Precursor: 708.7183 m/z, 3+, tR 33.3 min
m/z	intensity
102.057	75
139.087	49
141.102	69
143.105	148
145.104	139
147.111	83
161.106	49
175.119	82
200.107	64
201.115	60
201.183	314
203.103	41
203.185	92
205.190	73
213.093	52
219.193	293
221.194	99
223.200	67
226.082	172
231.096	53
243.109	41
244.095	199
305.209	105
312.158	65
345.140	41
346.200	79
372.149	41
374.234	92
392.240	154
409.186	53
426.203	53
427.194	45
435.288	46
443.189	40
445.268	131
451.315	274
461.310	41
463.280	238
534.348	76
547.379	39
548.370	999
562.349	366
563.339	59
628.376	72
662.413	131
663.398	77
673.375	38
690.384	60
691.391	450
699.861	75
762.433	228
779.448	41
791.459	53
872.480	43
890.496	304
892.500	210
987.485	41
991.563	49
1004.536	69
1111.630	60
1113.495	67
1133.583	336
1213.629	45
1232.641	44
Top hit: (+304.21)-SAVEAQNEVTENPK(+304.21) (99%)
Explained intensity: 58% | Backbone bonds with an ion: 13 of 13 | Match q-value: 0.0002 | From protein: Leucine-rich repeat flightless-interacting protein 1 (LRRFIP1, Q32MZ4) | Location: 618-631
Labelled peaks: 548.370 is y2, 691.391 is b4, 562.349 is b3, 1133.583 is b8, 890.496 is b6, 451.315 is y1, 463.280 is b2, 762.433 is b5, 892.500 is y5, 392.240 is b1, 662.413 is y3, 445.268 is b2-H2O, 663.398 is a4, 534.348 is a3, 1004.536 is b7, 791.459 is y4, 231.096 is internal TE, 991.563 is y6, 435.288 is a2, 1232.641 is b9, 872.480 is b6-H2O, 372.149 is internal QNE, 243.109 is internal QN, 345.140 is internal TEN, 203.103 is internal TE-CO, 443.189 is internal EAQN, 673.375 is b4-H2O

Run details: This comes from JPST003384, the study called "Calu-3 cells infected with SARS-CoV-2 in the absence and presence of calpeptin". The sample comes from Homo sapiens. Sample details: strain: Calu-3; material: cells. Enzymatic digestion was performed using trypsin. Note that the instrument was TripleTOF 5600.